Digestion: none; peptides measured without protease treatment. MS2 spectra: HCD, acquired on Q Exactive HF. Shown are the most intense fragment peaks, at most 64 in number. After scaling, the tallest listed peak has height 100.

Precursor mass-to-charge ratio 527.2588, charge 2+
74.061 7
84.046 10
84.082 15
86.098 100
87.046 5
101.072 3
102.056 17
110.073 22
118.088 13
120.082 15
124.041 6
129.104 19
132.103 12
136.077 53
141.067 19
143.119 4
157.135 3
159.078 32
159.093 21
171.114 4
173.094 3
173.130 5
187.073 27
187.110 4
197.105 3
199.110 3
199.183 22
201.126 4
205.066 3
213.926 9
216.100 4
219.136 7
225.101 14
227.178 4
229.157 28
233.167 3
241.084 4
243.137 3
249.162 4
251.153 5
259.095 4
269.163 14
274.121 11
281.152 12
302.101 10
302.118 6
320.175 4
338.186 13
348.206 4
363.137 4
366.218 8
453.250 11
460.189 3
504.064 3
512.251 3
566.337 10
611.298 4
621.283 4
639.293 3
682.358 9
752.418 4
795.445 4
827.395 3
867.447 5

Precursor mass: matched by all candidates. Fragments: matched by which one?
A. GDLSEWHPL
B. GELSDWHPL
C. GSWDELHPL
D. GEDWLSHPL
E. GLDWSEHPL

(D)

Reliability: almost certain, 99%
Peak annotations: imm(E-H2O) = 84.046, imm(L/I) = 86.098, imm(E) = 102.056, imm(H) = 110.073, y1 = 132.103, a2 = 159.078, imm(W) = 159.093, internal-LS-CO = 173.130, b2 = 187.073, internal-SH-CO = 197.105, internal-LS = 201.126, internal-SH = 225.101, y2 = 229.157, internal-DW-CO = 274.121, b3 = 302.101, internal-DW = 302.118, internal-LSH-H2O = 320.175, internal-LSH = 338.186, y3-H2O = 348.206, y3 = 366.218, y4 = 453.250, y5 = 566.337, y6 = 752.418, y7 = 867.447